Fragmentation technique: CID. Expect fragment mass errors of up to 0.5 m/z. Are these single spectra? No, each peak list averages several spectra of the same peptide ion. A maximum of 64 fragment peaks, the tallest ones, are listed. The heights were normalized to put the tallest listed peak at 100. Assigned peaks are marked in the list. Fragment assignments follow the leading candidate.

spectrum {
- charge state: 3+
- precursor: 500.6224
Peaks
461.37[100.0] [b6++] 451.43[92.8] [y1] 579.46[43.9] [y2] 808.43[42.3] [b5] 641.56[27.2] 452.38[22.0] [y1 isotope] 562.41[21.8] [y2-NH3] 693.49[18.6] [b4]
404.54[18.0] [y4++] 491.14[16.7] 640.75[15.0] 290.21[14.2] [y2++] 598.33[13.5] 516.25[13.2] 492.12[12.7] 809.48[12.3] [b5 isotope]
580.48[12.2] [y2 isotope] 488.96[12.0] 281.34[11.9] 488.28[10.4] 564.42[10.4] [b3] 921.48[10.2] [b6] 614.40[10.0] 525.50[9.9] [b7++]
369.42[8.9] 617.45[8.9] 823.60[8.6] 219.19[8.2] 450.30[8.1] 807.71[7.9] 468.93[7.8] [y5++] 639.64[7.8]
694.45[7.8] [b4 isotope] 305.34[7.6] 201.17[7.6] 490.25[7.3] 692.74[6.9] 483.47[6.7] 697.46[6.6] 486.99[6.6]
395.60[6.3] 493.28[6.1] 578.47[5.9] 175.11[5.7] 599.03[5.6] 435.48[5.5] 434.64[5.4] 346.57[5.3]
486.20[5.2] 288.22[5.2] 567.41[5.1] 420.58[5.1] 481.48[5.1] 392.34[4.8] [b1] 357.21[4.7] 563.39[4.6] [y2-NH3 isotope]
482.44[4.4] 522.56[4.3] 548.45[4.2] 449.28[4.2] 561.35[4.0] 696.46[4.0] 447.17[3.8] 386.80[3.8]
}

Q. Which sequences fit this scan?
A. [iTRAQ8plex]-STAEDLQK[iTRAQ8plex]
Reliability: very strong